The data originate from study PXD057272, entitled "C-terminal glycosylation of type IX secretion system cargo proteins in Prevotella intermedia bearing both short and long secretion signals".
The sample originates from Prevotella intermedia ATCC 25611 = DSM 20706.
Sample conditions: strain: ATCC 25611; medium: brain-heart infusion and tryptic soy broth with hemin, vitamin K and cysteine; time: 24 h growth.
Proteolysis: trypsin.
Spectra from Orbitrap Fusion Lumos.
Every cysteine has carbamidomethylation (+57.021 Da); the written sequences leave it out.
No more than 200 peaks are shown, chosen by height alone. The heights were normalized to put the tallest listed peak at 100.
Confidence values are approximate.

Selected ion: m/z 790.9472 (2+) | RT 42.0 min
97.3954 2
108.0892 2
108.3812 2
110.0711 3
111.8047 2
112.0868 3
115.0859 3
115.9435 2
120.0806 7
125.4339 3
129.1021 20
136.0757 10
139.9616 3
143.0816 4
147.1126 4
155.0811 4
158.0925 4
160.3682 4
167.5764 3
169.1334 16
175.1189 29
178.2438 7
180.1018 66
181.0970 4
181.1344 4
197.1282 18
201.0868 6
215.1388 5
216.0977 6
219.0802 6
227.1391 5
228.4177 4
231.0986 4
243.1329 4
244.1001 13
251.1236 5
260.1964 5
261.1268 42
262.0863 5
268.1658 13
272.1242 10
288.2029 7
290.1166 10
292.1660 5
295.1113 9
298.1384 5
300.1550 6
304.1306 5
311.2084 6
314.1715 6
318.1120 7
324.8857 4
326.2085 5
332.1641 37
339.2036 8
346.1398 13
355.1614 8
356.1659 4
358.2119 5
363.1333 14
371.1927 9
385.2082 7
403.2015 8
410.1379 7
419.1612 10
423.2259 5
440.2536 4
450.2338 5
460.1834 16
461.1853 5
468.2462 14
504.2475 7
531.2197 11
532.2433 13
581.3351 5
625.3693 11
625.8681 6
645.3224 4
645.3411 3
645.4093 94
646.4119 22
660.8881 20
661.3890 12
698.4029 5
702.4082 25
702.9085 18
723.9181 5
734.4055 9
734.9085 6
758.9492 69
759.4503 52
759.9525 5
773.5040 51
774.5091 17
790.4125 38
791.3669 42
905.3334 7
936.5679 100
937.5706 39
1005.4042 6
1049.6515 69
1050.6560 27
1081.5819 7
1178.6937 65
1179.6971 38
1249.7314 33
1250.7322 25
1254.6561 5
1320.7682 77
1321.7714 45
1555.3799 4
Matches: {"LM[Oxidation]AAELYKPFIIR": "confident, 99%"}
Elemental formula: C75H121N17O18S
Mass error: +0.1 ppm
Explained intensity: 73%
Bond coverage: 10 of 12
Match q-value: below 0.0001
From protein: DNA-directed RNA polymerase subunit beta' (rpoC, A0A2G9IHY2)
Residues: 394-406
Measured neutral mass: 1579.880 Da
Peak assignments: 175.1189 is y1, 288.2029 is y2, 645.4093 is y5, 773.5040 is y6, 936.5679 is y7, 1049.6515 is y8, 1178.6937 is y9, 1249.7314 is y10, 625.3693 is y10++, 1320.7682 is y11, 660.8881 is y11++, 734.4055 is y12++, 261.1268 is b2, 332.1641 is b3, 403.2015 is b4, 532.2433 is b5, 645.3224 is b6, 158.0925 is y1-NH3, 581.3351 is y9-NH3++, 702.4082 is y12-CH4SO++, 197.1282 is b2-CH4SO, 268.1658 is b3-CH4SO, 339.2036 is b4-CH4SO, 468.2462 is b5-CH4SO, 504.2475 is a5, 758.9492 is parent-CH4SO++, 115.0859 is internal AA-CO, 143.0816 is internal AA, 201.0868 is internal AE, 215.1388 is internal EL-CO, 219.0802 is internal M[Oxidation]A, 243.1329 is internal EL, 272.1242 is internal AAE, 290.1166 is internal M[Oxidation]AA, 292.1660 is internal YK, 314.1715 is internal AEL, 358.2119 is internal PFI, 385.2082 is internal AAEL, 419.1612 is internal M[Oxidation]AAE, 112.0868 is immonium R-NH3, 120.0806 is immonium F, 136.0757 is immonium Y, 625.8681 is y10++ iso1, 646.4119 is y5 iso1, 661.3890 is y11++ iso1, 702.9085 is y12-CH4SO++ iso1, 734.9085 is y12++ iso1, 759.4503 is parent-CH4SO++ iso1, 759.9525 is parent-CH4SO++ iso2, 774.5091 is y6 iso1, 937.5706 is y7 iso1, 1050.6560 is y8 iso1, 1179.6971 is y9 iso1, 1250.7322 is y10 iso1, 1321.7714 is y11 iso1